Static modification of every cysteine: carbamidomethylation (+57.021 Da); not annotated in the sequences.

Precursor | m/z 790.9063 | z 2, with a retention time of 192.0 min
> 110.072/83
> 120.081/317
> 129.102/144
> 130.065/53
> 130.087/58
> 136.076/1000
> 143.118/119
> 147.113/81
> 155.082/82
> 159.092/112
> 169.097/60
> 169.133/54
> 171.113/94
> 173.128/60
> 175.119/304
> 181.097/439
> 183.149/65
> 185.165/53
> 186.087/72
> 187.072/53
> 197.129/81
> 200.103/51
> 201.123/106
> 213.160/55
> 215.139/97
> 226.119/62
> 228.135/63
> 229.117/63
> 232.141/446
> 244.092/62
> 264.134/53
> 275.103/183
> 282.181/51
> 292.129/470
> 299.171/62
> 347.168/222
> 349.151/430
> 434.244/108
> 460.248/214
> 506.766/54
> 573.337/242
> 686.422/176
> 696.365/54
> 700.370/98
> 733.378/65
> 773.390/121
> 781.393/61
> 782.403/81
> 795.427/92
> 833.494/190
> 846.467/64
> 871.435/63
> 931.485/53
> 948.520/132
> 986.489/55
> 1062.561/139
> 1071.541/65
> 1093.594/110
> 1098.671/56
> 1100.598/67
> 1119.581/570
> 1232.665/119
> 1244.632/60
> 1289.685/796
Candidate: YQGLGNDFLLIDGR [50%]; else YQGLGNDFLLLDGR [50%]
Neutral mass: 1579.798 Da
Fragment assignments for the first candidate: y1 at 175.12, y2 at 232.14, y3 at 347.17, y4 at 460.25, y5 at 573.34, y6 at 686.42, y7 at 833.49, y8 at 948.52, y9 at 1062.56, y10 at 1119.58, y11 at 1232.67, y12 at 1289.69, b2 at 292.13, b3 at 349.15, y8-NH3 at 931.49, y13-H2O^2 at 700.37, b2-NH3 at 275.10, a2 at 264.13, int GL-CO at 143.12, int GL at 171.11, int QG at 186.09, int ID-CO at 201.12, int GLG at 228.14, int ID at 229.12, int QGL at 299.17, imm. F at 120.08, imm. Y at 136.08

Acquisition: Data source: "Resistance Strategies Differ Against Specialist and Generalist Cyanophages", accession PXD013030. Conditions of this sample: organism: Synechococcus; treatment: cyanophage infection. Cleavage enzyme: trypsin. Instrument = Q Exactive; fragmentation = HCD.